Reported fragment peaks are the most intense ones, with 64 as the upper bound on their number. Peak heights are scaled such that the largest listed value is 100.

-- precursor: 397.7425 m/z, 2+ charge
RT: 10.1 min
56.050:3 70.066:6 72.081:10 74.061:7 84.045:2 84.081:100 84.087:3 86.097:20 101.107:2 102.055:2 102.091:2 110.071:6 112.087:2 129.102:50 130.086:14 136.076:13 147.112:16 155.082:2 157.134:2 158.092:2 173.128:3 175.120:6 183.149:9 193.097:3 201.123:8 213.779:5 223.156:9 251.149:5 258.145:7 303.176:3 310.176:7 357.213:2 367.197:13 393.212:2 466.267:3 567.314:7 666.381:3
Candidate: KVTVGYK
Assignment confidence: 99%
Mods: none; Mass error: +0.8 ppm; Bonds covered: 6 of 6; Precursor neutral mass: 793.470 Da; Residues the ladder does not order: none
Assigned peaks:
- y1 +K, 147.112
- y2 +Y, 310.176
- y3 +G, 367.197
- y4 +V, 466.267
- y5 +T, 567.314
- y6 +V, 666.381
- y1-H2O, 129.102
- y1-NH3, 130.086
- a1, 101.107
- int TVG, 258.145
- int VTVG, 357.213
- imm(V), 72.081
- imm(T), 74.061
- imm(K-NH3), 84.081
- imm(Y), 136.076

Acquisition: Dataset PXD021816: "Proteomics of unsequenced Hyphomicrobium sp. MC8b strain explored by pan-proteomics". The origin of the sample is Hyphomicrobium sp. MC8b. Sample conditions: strain: MC8b; material: cells; medium: mineral minimal medium; time: exponential phase; genome: PRJEB40967. The protease here was trypsin. Recorded on Q Exactive HF.